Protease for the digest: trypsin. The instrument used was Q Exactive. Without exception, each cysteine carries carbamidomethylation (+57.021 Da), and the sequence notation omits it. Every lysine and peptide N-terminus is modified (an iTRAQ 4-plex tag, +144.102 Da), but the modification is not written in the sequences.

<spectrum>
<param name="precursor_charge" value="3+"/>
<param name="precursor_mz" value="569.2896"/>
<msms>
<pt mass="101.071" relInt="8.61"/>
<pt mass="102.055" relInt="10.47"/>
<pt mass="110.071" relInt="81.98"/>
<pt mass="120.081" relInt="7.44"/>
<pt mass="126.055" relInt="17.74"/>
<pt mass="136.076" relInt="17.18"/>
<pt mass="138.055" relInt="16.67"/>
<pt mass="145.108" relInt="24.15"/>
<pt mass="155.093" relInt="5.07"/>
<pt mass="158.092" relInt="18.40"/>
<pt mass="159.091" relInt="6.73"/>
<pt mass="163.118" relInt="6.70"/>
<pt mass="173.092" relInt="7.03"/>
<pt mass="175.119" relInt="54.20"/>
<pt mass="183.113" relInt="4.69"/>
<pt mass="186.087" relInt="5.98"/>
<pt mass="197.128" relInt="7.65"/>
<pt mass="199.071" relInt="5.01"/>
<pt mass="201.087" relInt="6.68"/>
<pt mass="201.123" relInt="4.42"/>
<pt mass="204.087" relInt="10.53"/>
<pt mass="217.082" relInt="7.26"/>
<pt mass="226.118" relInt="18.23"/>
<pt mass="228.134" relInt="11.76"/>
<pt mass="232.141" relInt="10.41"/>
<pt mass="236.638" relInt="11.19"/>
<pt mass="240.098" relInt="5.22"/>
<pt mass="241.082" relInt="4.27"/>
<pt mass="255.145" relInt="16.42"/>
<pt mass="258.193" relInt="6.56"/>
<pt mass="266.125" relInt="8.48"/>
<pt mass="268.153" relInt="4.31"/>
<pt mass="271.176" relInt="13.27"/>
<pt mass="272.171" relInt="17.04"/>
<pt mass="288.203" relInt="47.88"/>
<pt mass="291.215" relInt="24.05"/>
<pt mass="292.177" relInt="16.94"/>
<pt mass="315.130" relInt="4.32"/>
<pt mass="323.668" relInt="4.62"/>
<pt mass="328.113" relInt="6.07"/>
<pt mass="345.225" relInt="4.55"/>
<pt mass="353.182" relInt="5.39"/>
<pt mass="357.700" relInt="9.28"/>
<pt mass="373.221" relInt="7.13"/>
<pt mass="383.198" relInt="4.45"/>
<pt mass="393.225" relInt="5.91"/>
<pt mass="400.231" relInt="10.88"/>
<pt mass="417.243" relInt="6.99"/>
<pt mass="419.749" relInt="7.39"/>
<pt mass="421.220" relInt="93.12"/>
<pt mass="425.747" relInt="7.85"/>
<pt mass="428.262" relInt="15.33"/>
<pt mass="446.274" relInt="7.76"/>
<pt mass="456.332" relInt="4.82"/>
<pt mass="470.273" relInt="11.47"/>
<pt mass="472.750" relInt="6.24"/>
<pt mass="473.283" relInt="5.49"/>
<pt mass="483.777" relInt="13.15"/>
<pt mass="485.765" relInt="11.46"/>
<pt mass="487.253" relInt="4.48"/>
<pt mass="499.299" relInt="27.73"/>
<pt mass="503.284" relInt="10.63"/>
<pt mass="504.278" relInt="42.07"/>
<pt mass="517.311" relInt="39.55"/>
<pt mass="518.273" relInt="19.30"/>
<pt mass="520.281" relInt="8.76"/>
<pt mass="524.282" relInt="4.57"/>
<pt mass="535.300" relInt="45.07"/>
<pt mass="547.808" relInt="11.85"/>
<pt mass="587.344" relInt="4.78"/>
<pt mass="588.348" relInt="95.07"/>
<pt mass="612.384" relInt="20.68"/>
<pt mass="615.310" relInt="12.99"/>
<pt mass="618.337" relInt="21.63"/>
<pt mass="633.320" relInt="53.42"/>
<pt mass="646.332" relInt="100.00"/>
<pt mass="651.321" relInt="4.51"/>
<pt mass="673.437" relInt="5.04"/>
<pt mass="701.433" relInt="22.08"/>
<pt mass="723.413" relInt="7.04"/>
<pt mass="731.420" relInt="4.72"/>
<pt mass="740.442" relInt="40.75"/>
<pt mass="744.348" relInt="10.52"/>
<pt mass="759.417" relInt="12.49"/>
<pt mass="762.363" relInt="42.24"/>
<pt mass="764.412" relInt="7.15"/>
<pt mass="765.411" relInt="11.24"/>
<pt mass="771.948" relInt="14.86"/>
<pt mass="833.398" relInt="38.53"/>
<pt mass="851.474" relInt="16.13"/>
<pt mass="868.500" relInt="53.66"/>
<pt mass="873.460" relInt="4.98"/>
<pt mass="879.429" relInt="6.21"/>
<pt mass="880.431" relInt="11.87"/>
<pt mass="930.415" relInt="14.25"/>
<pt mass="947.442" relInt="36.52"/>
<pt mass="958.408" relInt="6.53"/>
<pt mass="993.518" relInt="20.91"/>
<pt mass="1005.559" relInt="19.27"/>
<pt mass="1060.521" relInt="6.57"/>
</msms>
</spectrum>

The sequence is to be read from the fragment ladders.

The neutral mass of the precursor (m/z 569.2896, 3+) is 1704.847 Da.

y series, reading in from the C-terminus, initial value water plus a proton (19.018):
y1 175.119: +156.101 = R
y2 288.203: +113.084 = L/I
y3 417.243: +129.040 = E
y4 504.278: +87.035 = S
y5 633.320: +129.042 = E
y6 762.363: +129.043 = E
y7 833.398: +71.035 = A
y8 947.442: +114.044 = N
y9 1060.521: +113.079 = L/I
Delta (MH+ - last y): 645.33 = unidentified residues

b ladder, starting at 1.007 for a proton, read from the N-terminus:
b1 292.177: +291.170 = F with the terminal +144.10
b2 421.220: +129.043 = E
b3 518.273: +97.053 = P
b4 646.332: +128.059 = Q
b5 759.417: +113.085 = L/I
b6 873.460: +114.043 = N

This spectrum was matched to FEPQINAEESEIR, which has a computed mass of 1704.844 Da. Caveat: nothing in these steps tells L from I.

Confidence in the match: 99%
Ions assigned: 175.119 is y1+, 288.203 is y2+, 417.243 is y3+, 504.278 is y4+, 633.320 is y5+, 762.363 is y6+, 833.398 is y7+, 947.442 is y8+, 1060.521 is y9+, 292.177 is b1+, 421.220 is b2+, 518.273 is b3+, 646.332 is b4+, 759.417 is b5+, 873.460 is b6+, 158.092 is y1-NH3+, 271.176 is y2-NH3+, 487.253 is y4-NH3+, 615.310 is y5-H2O+, 744.348 is y6-H2O+, 930.415 is y8-NH3+, 393.225 is a2+, 618.337 is a4+, 731.420 is a5+, 315.130 is int. NAE, 524.282 is int. PQINA, 101.071 is Imm-Q, 102.055 is Imm-E, 120.081 is Imm-F, 145.108 is whole tag